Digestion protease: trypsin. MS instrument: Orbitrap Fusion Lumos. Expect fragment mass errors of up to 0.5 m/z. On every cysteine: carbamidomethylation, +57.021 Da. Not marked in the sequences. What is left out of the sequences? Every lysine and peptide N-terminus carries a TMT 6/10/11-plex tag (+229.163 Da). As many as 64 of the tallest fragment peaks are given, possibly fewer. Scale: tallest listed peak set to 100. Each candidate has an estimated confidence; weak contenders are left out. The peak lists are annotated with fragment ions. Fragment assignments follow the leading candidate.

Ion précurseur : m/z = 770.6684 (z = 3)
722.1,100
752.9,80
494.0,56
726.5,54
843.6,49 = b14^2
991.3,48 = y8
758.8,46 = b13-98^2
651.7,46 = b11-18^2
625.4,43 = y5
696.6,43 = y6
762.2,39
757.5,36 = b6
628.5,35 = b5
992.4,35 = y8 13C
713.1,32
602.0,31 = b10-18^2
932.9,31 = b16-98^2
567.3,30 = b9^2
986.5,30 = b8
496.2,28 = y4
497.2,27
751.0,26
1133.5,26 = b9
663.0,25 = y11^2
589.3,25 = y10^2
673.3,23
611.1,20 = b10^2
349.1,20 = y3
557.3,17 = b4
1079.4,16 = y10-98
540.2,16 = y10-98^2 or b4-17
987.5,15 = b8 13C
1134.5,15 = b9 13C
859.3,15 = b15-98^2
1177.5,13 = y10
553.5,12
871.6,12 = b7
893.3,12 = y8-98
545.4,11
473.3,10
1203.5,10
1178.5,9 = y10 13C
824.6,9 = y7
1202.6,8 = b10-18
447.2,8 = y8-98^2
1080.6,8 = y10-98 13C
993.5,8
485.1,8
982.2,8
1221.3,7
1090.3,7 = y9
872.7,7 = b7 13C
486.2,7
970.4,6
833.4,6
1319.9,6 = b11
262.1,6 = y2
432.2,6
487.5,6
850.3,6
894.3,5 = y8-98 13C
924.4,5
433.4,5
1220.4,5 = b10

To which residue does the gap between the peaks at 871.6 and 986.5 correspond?
The observed gap, 114.9, agrees with the residue mass of aspartate (D), 115.0.

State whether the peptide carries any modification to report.
Yep: phosphorylation on S12 and oxidation on M16.

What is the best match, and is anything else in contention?
AANAAENDFSVS[Phospho]QAEM[Oxidation]SSR
How sure: 99%